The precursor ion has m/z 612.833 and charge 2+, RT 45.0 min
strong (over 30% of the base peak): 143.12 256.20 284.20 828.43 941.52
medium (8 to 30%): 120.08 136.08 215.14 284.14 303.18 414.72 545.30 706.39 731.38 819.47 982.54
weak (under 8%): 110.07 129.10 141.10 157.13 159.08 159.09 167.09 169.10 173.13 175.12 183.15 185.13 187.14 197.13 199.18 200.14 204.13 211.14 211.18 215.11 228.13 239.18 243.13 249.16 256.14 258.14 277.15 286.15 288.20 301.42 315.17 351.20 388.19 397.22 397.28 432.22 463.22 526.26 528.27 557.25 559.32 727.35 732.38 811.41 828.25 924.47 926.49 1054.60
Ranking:
1) ELYLFD[+57.0215]VLR (confidence 75%)
2) another sequence or form (confidence 25%)
Precursor neutral mass: 1223.651 Da
Fragment assignments: 120.08 is immonium F, 136.08 is immonium Y, 175.12 is y1, 215.14 is a2, 243.13 is b2, 288.20 is y2, 388.19 is b3-H2O, 559.32 is y4, 706.39 is y5, 819.47 is y6, 982.54 is y7

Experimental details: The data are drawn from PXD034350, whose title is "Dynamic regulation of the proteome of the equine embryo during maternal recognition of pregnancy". The sample was sourced from Equus caballus. Experimental condition: material: embryo (conceptus). Digestion of the proteins employed trypsin. How were the spectra acquired? On Q Exactive HF, using HCD.